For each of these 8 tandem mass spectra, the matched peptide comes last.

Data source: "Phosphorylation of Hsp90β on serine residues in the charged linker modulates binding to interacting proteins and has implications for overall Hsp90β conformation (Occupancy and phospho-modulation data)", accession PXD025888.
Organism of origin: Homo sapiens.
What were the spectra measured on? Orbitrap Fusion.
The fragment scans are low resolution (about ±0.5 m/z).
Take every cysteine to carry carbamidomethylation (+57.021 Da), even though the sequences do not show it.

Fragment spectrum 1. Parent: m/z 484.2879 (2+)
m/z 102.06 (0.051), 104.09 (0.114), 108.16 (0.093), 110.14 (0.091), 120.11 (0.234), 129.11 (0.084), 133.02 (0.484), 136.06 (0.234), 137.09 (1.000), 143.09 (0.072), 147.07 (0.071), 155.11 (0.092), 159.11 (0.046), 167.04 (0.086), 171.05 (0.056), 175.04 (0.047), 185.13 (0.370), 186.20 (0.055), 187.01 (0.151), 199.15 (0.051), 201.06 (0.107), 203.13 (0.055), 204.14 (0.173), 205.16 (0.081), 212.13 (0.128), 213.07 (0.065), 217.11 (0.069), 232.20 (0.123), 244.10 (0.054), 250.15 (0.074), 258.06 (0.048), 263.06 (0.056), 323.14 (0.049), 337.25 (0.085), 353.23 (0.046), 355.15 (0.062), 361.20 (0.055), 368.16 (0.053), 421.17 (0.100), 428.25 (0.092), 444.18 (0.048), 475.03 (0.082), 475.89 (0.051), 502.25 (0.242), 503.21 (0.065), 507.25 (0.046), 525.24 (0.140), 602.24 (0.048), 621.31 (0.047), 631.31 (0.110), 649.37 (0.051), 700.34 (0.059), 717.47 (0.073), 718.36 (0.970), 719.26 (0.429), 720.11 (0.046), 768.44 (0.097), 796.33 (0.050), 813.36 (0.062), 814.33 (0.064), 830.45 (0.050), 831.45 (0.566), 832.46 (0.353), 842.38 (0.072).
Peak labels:
  185.13 y_1 +R[Label:13C(6)15N(4)]
  355.15 y_3 +GI
  502.25 y_4 +F
  631.31 y_5 +E
  718.36 y_6 +S
  831.45 y_7 +L
  250.15 b_2 +K[Label:13C(6)15N(2)]L
  337.25 b_3 +S
  167.04 y_1-H2O
  700.34 y_6-H2O
  813.36 y_7-H2O
  814.33 y_7-NH3
  232.20 b_2-H2O
  120.11 immonium F
  503.21 y_4 iso1
  719.26 y_6 iso1
  832.46 y_7 iso1
Suggested sequence: K[Label:13C(6)15N(2)]LSEFGIR[Label:13C(6)15N(4)], 99%
Error: -0.5 ppm
Matched intensity: 45%
Residues whose order the peaks leave open: G6-I7

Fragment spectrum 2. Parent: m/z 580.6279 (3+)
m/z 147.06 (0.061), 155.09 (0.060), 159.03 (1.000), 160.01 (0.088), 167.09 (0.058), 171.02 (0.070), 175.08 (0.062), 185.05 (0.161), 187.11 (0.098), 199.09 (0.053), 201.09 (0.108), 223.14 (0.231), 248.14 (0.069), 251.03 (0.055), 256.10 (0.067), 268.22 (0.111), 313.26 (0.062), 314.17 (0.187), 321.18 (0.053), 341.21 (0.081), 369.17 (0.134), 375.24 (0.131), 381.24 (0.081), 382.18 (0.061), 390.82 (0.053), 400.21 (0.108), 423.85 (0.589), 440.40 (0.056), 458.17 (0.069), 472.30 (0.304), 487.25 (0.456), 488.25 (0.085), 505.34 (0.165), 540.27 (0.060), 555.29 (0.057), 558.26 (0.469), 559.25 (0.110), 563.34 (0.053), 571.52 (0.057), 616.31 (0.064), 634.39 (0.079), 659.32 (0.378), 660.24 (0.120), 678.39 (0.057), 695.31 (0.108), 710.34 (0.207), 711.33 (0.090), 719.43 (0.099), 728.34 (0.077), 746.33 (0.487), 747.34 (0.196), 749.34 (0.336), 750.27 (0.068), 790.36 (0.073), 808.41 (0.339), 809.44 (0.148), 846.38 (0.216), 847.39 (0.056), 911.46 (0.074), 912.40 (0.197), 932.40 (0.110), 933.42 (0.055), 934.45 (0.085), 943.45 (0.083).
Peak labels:
  185.05 y_1 +R[Label:13C(6)15N(4)]
  313.26 y_2 +Q
  400.21 y_3 +S
  487.25 y_4 +S
  558.26 y_5 +A
  659.32 y_6 +T
  746.33 y_7 +S
  932.40 y_8 +W
  175.08 b_2 +SS
  695.31 b_7
  808.41 b_8 +L
  167.09 y_1-H2O
  540.27 y_5-H2O
  728.34 y_7-H2O
  790.36 b_8-H2O
  147.06 a_2
  710.34 y_13-NH3^2 or y_13-H2O^2
  159.03 immonium W
  488.25 y_4 iso1
  559.25 y_5 iso1
  660.24 y_6 iso1
  747.34 y_7 iso1
  809.44 b_8 iso1
  933.42 y_8 iso1
Suggested sequence: SSEK[Label:13C(6)15N(2)]PTGLWSTASSQR[Label:13C(6)15N(4)], 99%
Error: +0.8 ppm
Matched intensity: 52%
Residues whose order the peaks leave open: E3-G7

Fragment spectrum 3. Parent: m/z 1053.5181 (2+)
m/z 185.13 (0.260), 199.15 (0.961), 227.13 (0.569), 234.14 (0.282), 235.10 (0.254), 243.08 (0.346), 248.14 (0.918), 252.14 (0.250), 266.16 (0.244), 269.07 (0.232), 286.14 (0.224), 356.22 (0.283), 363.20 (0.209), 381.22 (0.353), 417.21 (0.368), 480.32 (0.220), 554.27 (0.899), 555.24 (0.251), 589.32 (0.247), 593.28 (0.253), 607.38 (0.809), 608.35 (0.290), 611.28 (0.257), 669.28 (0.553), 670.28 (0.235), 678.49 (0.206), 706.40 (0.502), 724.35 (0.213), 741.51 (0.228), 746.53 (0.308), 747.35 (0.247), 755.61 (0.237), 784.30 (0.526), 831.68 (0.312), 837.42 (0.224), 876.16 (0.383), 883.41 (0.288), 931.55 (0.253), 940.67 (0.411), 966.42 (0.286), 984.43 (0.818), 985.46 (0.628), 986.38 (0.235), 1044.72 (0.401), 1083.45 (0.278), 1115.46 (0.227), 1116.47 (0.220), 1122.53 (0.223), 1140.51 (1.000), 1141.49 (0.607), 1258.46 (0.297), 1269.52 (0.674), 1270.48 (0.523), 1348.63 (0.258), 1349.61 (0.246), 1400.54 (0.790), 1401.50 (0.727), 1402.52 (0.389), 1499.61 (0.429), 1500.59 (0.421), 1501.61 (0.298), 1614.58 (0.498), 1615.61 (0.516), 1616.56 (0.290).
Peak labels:
  286.14 y_2 +MK[Label:13C(6)15N(2)]
  417.21 y_3 +M
  554.27 y_4 +H
  669.28 y_5 +D
  784.30 y_6 +D
  883.41 y_7 +V
  984.43 y_8 +T
  1083.45 y_9 +V
  1140.51 y_10 +G
  1269.52 y_11 +E
  1400.54 y_12 +M
  1499.61 y_13 +V
  1614.58 y_14 +D
  876.16 y_15^2 +K[Label:13C(6)15N(2)]
  940.67 y_16^2 +E
  227.13 b_2 +II
  356.22 b_3 +E
  607.38 b_5 +K[Label:13C(6)15N(2)]D
  706.40 b_6 +V
  837.42 b_7 +M
  1122.53 b_10 +EGV
  269.07 y_2-NH3
  741.51 y_13-H2O^2
  931.55 y_16-H2O^2
  589.32 b_5-H2O
  199.15 a_2
  678.49 a_6
  966.42 b_8 or y_8-H2O
  1044.72 precursor-H2O^2
  555.24 y_4 iso1
  608.35 b_5 iso1
  670.28 y_5 iso1
  985.46 y_8 iso1
  1141.49 y_10 iso1
  1270.48 y_11 iso1
  1401.50 y_12 iso1
  1500.59 y_13 iso1
  1615.61 y_14 iso1
Suggested sequence: IIEK[Label:13C(6)15N(2)]DVMEGVTVDDHMMK[Label:13C(6)15N(2)], 99%
Error: +1.8 ppm
Matched intensity: 70%
Residues whose order the peaks leave open: M17-K18

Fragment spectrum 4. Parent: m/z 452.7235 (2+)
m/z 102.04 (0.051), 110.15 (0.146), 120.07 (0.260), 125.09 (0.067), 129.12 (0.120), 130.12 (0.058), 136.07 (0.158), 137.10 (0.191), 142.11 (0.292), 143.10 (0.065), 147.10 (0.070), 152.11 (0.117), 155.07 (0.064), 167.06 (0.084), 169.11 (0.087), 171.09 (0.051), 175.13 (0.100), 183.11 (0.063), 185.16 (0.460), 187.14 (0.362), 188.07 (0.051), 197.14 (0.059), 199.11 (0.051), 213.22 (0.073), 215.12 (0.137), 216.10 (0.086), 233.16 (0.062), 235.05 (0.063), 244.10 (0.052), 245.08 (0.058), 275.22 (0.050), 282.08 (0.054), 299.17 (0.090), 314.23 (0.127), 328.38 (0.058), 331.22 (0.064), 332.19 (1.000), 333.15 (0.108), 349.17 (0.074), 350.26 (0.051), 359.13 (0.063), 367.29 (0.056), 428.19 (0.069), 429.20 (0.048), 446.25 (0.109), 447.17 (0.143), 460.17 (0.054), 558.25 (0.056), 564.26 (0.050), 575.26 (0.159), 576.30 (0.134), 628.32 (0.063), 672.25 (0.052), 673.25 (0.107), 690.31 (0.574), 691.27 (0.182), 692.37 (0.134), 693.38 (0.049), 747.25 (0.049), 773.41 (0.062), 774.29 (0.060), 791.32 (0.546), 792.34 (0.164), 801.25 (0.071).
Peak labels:
  185.16 y_1 +R[Label:13C(6)15N(4)]
  332.19 y_2 +F
  447.17 y_3 +D
  576.30 y_4 +E
  690.31 y_5 +N
  791.32 y_6 +T
  215.12 b_2 +LT
  167.06 y_1-H2O
  314.23 y_2-H2O
  558.25 y_4-H2O
  672.25 y_5-H2O
  673.25 y_5-NH3
  773.41 y_6-H2O
  197.14 b_2-H2O
  187.14 a_2
  120.07 immonium F
  691.27 y_5 iso1
  792.34 y_6 iso1
Suggested sequence: LTNEDFR[Label:13C(6)15N(4)], 99%
Error: -0.1 ppm
Matched intensity: 54%
Residues whose order the peaks leave open: none

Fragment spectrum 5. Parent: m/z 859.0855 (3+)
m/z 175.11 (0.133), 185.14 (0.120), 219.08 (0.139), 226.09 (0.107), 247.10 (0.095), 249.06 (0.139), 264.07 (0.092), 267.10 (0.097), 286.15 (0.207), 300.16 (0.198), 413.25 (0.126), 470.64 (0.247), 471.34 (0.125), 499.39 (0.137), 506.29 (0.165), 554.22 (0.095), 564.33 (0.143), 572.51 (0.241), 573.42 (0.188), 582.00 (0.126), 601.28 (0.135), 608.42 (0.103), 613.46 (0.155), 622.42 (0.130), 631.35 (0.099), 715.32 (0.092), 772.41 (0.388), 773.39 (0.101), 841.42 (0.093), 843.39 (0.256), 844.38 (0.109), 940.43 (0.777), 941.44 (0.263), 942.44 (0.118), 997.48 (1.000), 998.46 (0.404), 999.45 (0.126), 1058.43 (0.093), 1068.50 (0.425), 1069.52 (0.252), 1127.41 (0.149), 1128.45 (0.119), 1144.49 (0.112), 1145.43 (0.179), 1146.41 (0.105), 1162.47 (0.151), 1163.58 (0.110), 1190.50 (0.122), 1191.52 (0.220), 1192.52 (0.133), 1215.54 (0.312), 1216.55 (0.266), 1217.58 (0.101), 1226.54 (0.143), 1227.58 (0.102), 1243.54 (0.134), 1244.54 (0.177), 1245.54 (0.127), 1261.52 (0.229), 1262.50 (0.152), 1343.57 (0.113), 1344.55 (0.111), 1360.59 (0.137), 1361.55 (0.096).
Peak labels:
  185.14 y_1 +R[Label:13C(6)15N(4)]
  286.15 y_2 +T
  601.28 y_5 +SVE
  715.32 y_6 +N
  772.41 y_7 +G
  843.39 y_8 +A
  940.43 y_9 +P
  997.48 y_10 +G
  499.39 y_10^2
  1068.50 y_11 +A
  1215.54 y_12 +F
  608.42 y_12^2
  1162.47 b_10
  582.00 b_10^2
  1261.52 b_11 +V
  631.35 b_11^2
  1360.59 b_12 +V
  1058.43 b_9-NH3
  1144.49 b_10-H2O
  1243.54 b_11-H2O
  1244.54 b_11-NH3
  264.07 a_2
  1145.43 b_10-NH3 or b_22^2
  773.39 y_7 iso1
  844.38 y_8 iso1
  941.44 y_9 iso1
  998.46 y_10 iso1
  1069.52 y_11 iso1
  1163.58 b_10 iso1
  1216.55 y_12 iso1
  1245.54 b_11-NH3 iso1
  1262.50 b_11 iso1
  1361.55 b_12 iso1
Suggested sequence: QYLVFHDGDSVVFAGPAGNSVETR[Label:13C(6)15N(4)], 99%
Error: -1.2 ppm
Matched intensity: 63%
Residues whose order the peaks leave open: Q1-S10, S20-E22

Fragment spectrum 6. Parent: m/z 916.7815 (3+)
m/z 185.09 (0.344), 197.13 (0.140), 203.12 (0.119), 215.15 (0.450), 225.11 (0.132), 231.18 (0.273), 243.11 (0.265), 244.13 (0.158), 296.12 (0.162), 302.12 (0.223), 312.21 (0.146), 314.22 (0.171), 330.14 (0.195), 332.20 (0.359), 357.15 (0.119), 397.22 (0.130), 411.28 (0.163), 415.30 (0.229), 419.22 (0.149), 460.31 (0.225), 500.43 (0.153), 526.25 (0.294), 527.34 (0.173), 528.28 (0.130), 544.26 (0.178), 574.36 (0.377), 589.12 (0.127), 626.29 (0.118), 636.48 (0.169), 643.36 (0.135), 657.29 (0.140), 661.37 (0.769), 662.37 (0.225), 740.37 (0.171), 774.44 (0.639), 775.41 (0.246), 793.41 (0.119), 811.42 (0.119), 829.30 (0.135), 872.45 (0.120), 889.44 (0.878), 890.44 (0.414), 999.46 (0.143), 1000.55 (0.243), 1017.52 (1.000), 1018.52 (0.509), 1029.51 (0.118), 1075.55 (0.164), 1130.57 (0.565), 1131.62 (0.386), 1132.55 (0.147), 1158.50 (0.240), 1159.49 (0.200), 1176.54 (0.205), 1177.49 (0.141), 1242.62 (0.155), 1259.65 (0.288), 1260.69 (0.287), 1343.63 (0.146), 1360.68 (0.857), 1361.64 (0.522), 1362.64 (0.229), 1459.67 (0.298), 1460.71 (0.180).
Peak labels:
  185.09 y_1 +R[Label:13C(6)15N(4)]
  332.20 y_2 +F
  460.31 y_3 +Q
  574.36 y_4 +N
  661.37 y_5 +S
  774.44 y_6 +L
  889.44 y_7 +D
  1017.52 y_8 +Q
  1130.57 y_9 +L
  1259.65 y_10 +E
  1360.68 y_11 +T
  1459.67 y_12 +V
  243.11 b_2 +EL
  314.22 b_3 +A
  544.26 b_5 +DD
  657.29 b_6 +I
  829.30 b_8 +TA
  1075.55 b_10 +MD
  1176.54 b_11 +T
  643.36 y_5-H2O
  872.45 y_7-NH3
  999.46 y_8-H2O
  1000.55 y_8-NH3
  1242.62 y_10-NH3
  1343.63 y_11-NH3
  225.11 b_2-H2O
  296.12 b_3-H2O
  411.28 b_4-H2O
  526.25 b_5-H2O
  740.37 b_7-H2O
  811.42 b_8-H2O
  1158.50 b_11-H2O
  636.48 b_12-H2O^2
  215.15 a_2
  662.37 y_5 iso1
  775.41 y_6 iso1
  890.44 y_7 iso1
  1018.52 y_8 iso1
  1131.62 y_9 iso1
  1159.49 b_11-H2O iso1
  1177.49 b_11 iso1
  1260.69 y_10 iso1
  1361.64 y_11 iso1
  1460.71 y_12 iso1
Suggested sequence: ELADDITAMDTLVTELQDLSNQFR[Label:13C(6)15N(4)], 99%
Error: +1.0 ppm
Matched intensity: 81%
Residues whose order the peaks leave open: E1-L2, T7-A8, M9-D10

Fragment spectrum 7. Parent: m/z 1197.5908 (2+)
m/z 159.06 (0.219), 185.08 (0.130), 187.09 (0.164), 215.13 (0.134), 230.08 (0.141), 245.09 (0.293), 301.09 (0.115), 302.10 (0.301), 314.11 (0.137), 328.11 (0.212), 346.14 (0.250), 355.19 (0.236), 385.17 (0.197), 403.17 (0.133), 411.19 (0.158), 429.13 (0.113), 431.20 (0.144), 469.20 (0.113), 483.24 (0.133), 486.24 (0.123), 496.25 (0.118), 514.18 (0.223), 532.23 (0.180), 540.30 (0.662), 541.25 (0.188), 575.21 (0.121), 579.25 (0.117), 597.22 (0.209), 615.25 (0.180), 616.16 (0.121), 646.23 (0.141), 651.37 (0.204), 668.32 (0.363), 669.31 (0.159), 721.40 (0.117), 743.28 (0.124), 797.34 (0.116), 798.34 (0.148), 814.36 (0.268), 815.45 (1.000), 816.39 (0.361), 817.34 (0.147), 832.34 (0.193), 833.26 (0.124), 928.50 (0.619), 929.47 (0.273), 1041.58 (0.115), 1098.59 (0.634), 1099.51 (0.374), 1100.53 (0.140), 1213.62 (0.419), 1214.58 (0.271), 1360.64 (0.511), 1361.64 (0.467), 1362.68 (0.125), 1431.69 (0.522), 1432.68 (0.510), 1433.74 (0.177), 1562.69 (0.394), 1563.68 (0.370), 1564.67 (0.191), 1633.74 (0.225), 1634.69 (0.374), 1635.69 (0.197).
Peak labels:
  355.19 y_3 +SLK[Label:13C(6)15N(2)]
  483.24 y_4 +Q
  540.30 y_5 +G
  668.32 y_6 +Q
  815.45 y_7 +F
  928.50 y_8 +I
  1041.58 y_9 +I
  1098.59 y_10 +G
  1213.62 y_11 +D
  1360.64 y_12 +F
  1431.69 y_13 +A
  1562.69 y_14 +M
  1633.74 y_15 +A
  187.09 b_2 +SV
  302.10 b_3 +D
  431.20 b_4 +E
  532.23 b_5 +T
  832.34 b_8 +TQA
  651.37 y_6-NH3
  797.34 y_7-H2O
  798.34 y_7-NH3
  514.18 b_5-H2O
  615.25 b_6-H2O
  743.28 b_7-H2O
  814.36 b_8-H2O
  159.06 a_2
  403.17 a_4
  541.25 y_5 iso1
  669.31 y_6 iso1
  816.39 y_7 iso1
  833.26 b_8 iso1
  929.47 y_8 iso1
  1099.51 y_10 iso1
  1214.58 y_11 iso1
  1361.64 y_12 iso1
  1432.68 y_13 iso1
  1563.68 y_14 iso1
Suggested sequence: SVDETTQAMAFDGIIFQGQSLK[Label:13C(6)15N(2)], 99%
Error: +0.3 ppm
Matched intensity: 72%
Residues whose order the peaks leave open: S1-V2, T6-Q7, S20-K22

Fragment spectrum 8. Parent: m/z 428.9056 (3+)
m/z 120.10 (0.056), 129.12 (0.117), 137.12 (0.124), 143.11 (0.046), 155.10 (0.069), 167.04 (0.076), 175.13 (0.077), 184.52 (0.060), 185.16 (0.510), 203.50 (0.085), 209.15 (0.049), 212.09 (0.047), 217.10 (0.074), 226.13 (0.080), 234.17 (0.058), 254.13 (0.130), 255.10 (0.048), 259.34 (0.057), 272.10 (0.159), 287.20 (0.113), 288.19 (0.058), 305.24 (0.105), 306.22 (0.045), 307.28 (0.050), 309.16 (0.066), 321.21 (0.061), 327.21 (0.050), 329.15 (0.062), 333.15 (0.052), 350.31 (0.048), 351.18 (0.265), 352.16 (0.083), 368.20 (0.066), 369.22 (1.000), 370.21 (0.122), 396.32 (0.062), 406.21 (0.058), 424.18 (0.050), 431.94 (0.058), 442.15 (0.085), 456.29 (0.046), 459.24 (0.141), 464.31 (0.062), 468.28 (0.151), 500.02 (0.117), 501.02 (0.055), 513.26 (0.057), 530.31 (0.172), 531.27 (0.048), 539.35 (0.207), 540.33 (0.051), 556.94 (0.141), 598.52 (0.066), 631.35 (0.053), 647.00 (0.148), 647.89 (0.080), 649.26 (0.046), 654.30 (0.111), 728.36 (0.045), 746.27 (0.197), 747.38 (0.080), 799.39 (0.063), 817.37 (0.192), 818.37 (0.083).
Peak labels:
  185.16 y_1 +R[Label:13C(6)15N(4)]
  272.10 y_2 +S
  369.22 y_3 +P
  468.28 y_4 +V
  539.35 y_5 +A
  654.30 y_6 +D
  234.17 b_2 +K[Label:13C(6)15N(2)]P
  305.24 b_3 +A
  459.24 b_5 +PG
  530.31 b_6 +A
  631.35 b_7 +T
  746.27 b_8 +D
  817.37 b_9 +A
  254.13 y_2-H2O
  351.18 y_3-H2O
  217.10 b_2-NH3
  287.20 b_3-H2O
  513.26 b_6-NH3
  728.36 b_8-H2O
  799.39 b_9-H2O
  442.15 y_9^2 or b_5-NH3
  370.21 y_3 iso1
  531.27 b_6 iso1
  540.33 y_5 iso1
  747.38 b_8 iso1
  818.37 b_9 iso1
Suggested sequence: K[Label:13C(6)15N(2)]PAPGATDAVPSR[Label:13C(6)15N(4)], 99%
Error: -0.2 ppm
Matched intensity: 62%
Residues whose order the peaks leave open: K1-P2, P4-G5